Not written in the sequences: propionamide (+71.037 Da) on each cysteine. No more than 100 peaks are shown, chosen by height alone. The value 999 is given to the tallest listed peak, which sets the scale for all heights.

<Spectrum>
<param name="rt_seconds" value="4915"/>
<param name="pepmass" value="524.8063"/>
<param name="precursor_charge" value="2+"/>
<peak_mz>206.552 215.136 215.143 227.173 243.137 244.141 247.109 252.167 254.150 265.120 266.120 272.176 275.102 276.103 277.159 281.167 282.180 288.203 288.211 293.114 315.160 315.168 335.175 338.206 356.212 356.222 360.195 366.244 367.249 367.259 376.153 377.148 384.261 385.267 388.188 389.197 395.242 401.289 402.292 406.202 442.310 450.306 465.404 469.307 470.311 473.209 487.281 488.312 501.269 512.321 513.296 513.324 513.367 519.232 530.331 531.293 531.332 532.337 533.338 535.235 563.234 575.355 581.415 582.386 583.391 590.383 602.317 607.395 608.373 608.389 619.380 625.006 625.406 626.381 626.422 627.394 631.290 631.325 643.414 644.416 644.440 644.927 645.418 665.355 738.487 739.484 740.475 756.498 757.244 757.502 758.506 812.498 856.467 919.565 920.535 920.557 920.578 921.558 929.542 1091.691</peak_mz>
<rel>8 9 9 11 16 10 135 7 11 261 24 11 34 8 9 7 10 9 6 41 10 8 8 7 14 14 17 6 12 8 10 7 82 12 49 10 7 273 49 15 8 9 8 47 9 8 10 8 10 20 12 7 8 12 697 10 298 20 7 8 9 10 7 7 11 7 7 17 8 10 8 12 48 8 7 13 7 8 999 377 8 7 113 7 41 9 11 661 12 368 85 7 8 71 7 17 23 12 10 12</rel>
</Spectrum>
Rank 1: EYLLELLR
Assignment confidence: confident, 99%
Mods: none
Molecular formula: C49H81N11O14
Calculated monoisotopic mass: 1047.5964 Da
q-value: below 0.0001
Species: Homo sapiens
Cleavage: one end was not made by the enzyme
Residues whose order the peaks leave open: L7-R8
Labelled peaks: {"243.137": "int. LE", "265.120": "a2", "275.102": "b2-H2O", "276.103": "b2-H2O isotope", "288.203": "y2", "293.114": "b2", "384.261": "y3-NH3", "385.267": "y3-NH3 isotope", "388.188": "b3-H2O", "401.289": "y3", "402.292": "y3 isotope", "406.202": "b3", "469.307": "int. LLEL", "470.311": "int. LLEL isotope", "501.269": "b4-H2O", "512.321": "y4-H2O", "513.324": "y4-H2O isotope", "530.331": "y4", "531.332": "y4 isotope", "532.337": "y4 2nd isotope", "533.338": "y4 3rd isotope", "625.406": "y5-H2O", "626.381": "y5-NH3", "643.414": "y5", "644.416": "y5 isotope", "645.418": "y5 2nd isotope", "738.487": "y6-H2O", "739.484": "y6-H2O isotope", "756.498": "y6", "757.502": "y6 isotope", "758.506": "y6 2nd isotope", "919.565": "y7"}

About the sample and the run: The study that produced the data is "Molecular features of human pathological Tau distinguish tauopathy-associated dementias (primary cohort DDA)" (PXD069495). In terms of species, the sample is from Homo sapiens. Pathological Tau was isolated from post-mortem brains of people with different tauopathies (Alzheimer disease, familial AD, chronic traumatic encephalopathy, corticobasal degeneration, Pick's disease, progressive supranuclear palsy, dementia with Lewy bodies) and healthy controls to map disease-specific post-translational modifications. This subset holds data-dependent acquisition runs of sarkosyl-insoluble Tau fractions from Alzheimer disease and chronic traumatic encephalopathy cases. Conditions of this sample: material: cerebral cortex; clinical group: Alzheimer disease; extract: sarkosyl-insoluble fraction. Digestion protease: trypsin. The peptides were measured on timsTOF Pro.